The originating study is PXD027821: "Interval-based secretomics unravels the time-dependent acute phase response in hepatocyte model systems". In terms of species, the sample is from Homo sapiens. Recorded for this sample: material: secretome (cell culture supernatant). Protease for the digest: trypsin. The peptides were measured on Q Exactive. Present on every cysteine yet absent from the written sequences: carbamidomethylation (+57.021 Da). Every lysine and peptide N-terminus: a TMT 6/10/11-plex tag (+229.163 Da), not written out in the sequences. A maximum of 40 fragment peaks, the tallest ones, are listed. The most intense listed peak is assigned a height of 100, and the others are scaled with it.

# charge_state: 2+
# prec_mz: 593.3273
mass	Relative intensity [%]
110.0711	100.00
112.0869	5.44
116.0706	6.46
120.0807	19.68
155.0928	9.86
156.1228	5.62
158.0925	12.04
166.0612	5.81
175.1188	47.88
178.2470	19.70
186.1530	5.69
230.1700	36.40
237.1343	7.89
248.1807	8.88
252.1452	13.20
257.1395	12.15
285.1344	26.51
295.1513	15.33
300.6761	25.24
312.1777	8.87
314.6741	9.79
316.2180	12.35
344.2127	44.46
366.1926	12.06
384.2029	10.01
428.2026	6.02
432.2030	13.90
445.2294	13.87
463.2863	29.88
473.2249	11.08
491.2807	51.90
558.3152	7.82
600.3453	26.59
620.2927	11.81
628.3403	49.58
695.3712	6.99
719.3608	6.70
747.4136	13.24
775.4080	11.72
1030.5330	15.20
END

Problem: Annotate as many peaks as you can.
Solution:
ion	m/z
y1 +R	175.12
y2 +H	312.18
y4 +FV	558.32
y5 +H	695.37
b1 +N	344.21
b2 +F	491.28
b3 +H	628.34
b4 +F	775.41
y1-NH3	158.09
y2-NH3	295.15
a1	316.22
a2	463.29
a3	600.35
a4	747.41
int. VH	237.13
int. FH-CO	257.14
int. FH	285.13
int. HFV	384.20
int. FHF	432.20
H immonium	110.07
R-NH3 immonium	112.09
F immonium	120.08
intact tag	230.17

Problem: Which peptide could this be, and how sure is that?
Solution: {"NFHFVHR": "secure"}

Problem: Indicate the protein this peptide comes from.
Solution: Delta-1-pyrroline-5-carboxylate dehydrogenase, mitochondrial (ALDH4A1, P30038), residues 319 to 325.

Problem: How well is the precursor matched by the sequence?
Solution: The mass error is -0.5 ppm, as the calculated m/z is 593.3276.

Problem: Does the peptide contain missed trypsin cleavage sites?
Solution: Count: 0.